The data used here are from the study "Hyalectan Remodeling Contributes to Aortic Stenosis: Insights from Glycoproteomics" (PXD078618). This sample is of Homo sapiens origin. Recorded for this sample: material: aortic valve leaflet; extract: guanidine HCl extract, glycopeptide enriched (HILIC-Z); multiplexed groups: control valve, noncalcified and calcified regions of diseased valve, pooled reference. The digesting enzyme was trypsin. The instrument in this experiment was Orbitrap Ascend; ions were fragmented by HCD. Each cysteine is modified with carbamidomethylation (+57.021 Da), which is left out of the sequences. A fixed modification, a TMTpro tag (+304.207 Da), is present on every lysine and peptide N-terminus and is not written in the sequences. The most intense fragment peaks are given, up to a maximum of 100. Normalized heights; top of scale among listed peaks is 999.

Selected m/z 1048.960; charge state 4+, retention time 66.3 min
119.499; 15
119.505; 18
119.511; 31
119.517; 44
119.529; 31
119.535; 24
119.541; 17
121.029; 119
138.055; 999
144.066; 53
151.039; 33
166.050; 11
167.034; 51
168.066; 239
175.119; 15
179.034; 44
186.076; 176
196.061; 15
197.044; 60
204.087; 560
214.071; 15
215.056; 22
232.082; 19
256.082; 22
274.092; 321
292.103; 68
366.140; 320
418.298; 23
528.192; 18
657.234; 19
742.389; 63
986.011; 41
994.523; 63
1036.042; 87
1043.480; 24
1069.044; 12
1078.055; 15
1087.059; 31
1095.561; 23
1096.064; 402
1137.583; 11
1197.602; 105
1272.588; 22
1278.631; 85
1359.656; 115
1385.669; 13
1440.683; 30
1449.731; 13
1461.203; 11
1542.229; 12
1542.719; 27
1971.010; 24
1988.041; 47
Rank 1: LAN(HexNAc4Hex5NeuAc2)LTQGEDQYYLR (fairly confident)
Modified residues: an N-glycan of composition HexNAc4Hex5NeuAc2 on N3; Calculated monoisotopic mass: 4191.8060 Da; Bonds covered: 6 of 13; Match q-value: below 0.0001; Source protein: Clusterin (CLU, P10909); Residues: 372-385; Observed mass: 4191.811 Da
Interpreted peaks: {"138.055": "ox HexNAc fragment", "144.066": "ox HexNAc fragment", "168.066": "ox HexNAc-2H2O", "175.119": "y1", "186.076": "ox HexNAc-H2O", "204.087": "ox HexNAc", "274.092": "ox NeuAc-H2O", "292.103": "ox NeuAc", "366.140": "ox HexHexNAc", "418.298": "b1", "528.192": "ox Hex2HexNAc", "657.234": "ox HexHexNAcNeuAc", "742.389": "y5", "994.523": "Y0^2+", "1043.480": "y8", "1096.064": "Y1^2+", "1197.602": "Y2^2+", "1272.588": "y10", "1278.631": "Y3^2+", "1359.656": "Y4^2+", "1385.669": "y11", "1440.683": "Y5^2+", "1988.041": "Y0"}